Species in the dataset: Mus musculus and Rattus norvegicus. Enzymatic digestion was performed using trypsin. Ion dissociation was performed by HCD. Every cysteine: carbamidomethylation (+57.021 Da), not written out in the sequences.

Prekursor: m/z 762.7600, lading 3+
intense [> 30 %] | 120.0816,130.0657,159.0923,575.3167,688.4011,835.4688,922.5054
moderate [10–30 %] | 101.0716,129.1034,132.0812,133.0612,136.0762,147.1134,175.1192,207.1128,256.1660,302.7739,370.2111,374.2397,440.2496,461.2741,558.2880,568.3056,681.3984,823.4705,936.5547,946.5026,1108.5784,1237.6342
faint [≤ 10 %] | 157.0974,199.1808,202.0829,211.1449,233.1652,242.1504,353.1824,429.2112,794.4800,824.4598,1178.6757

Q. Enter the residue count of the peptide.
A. Length: 20 residues.

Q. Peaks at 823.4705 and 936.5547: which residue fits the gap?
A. The match is leucine or isoleucine (L/I): gap 113.0842, residue mass 113.0841.

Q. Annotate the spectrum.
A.
147.1134 y1 +K
374.2397 y3 +NL
461.2741 y4 +S
575.3167 y5 +N
688.4011 y6 +I
835.4688 y7 +F
922.5054 y8 +S
1108.5784 y9 +W
1237.6342 y10 +E
157.0974 b2 +VG
256.1660 b3 +V
823.4705 b8
936.5547 b9 +L
1178.6757 b11 +LE
558.2880 y5-17
129.1034 a2
202.0829 internal-NS
242.1504 internal-IQ
370.2111 internal-IQQ
429.2112 internal-LEW
440.2496 internal-PTIQ
681.3984 internal-PTIQQL
101.0716 imm. Q
120.0816 imm. F
159.0923 imm. W

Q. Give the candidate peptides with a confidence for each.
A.
  VGVPTIQQLLEWSFINSNLK 0.99

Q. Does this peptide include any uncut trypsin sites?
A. No missed cleavages.

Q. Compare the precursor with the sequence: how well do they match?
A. Error in ppm: +7.1 (calculated m/z 762.7546).